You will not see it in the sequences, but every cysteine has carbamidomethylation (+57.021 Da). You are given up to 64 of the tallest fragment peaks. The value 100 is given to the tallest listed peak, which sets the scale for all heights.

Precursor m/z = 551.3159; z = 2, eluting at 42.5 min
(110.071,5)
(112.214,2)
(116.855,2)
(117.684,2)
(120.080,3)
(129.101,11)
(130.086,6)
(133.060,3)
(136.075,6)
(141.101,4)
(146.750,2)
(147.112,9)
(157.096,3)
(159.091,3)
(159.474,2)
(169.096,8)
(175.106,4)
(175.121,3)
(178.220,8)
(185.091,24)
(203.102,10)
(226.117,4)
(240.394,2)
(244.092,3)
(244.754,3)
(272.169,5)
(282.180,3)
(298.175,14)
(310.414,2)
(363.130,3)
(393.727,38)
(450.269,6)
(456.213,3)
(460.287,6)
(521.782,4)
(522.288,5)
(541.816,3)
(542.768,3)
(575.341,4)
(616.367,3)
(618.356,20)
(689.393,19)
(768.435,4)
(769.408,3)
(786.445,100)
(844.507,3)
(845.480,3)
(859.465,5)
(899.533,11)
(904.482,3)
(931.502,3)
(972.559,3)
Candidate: TTLPAGTLATR
Certainty: confident
Other candidates: none close
Mods: none | Calculated mass: 1100.6190 Da | Precursor mass error: -1.6 ppm | Intensity explained: 70% | Bond coverage: 6 of 10 | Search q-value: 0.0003 | From protein: Protein crumbs homolog 2 (CRB2, Q5IJ48) | Residues: 467-477 | Protein's organism: Homo sapiens | Order not shown by the fragments: G6-T7, L8-T10
Marked peaks: y1 = 175.12, y4 = 460.29, y6 = 618.36, y7 = 689.39, y8 = 786.45, y8(2+) = 393.73, y9 = 899.53, y9(2+) = 450.27, b2 = 203.10, y5-H2O(2+) = 272.17, y8-H2O = 768.44, b2-H2O = 185.09, b3-H2O = 298.18, a2 = 175.11, int PA-CO = 141.10, int PA = 169.10, int PAG = 226.12, int LPA = 282.18

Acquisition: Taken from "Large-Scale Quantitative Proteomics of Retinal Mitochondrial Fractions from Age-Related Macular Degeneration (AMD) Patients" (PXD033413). This one is from Homo sapiens. Conditions of this sample: material: retinal pigment epithelium, organelle-enriched fraction; clinical group: early AMD (Minnesota Grading System stage 2). The digest was prepared with trypsin. What were the spectra measured on? Orbitrap Fusion Lumos.